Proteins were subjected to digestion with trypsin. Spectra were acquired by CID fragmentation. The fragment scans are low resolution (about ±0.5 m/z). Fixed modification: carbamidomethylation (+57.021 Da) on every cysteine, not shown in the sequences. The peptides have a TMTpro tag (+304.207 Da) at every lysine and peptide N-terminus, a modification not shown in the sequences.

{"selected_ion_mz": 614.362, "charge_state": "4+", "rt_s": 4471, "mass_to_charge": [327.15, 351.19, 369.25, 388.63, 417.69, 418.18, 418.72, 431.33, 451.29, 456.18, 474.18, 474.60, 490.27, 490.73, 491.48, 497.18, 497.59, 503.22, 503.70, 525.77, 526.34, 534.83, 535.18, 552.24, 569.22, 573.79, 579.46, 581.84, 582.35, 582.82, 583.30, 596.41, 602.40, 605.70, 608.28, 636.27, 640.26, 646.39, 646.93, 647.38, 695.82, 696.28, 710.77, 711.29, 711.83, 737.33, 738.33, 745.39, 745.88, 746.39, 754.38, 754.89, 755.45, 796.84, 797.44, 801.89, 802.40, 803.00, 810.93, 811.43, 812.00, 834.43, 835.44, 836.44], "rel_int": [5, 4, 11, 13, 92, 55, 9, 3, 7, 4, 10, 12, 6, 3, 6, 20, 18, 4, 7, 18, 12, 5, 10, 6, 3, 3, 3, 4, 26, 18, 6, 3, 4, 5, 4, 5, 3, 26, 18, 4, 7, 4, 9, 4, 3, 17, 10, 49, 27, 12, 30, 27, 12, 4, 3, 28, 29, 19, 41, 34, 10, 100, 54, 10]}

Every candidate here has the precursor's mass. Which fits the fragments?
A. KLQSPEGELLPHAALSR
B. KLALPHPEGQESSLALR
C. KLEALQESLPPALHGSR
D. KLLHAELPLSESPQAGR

It's C: KLEALQESLPPALHGSR.

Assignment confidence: 99%
Interpreted peaks:
ion	m/z
y4	456.18
y5	569.22
y6	640.26
y7	737.33
y8	834.43
y8^2	417.69
y9^2	474.60
b4^2	525.77
b8^2	754.38
b9^2	810.93
b8-18^2	745.39
b1^2 or y7^2	369.25
y11^2 or b5^2	582.35
y12^2 or b6^2	646.39
y8 iso1	835.44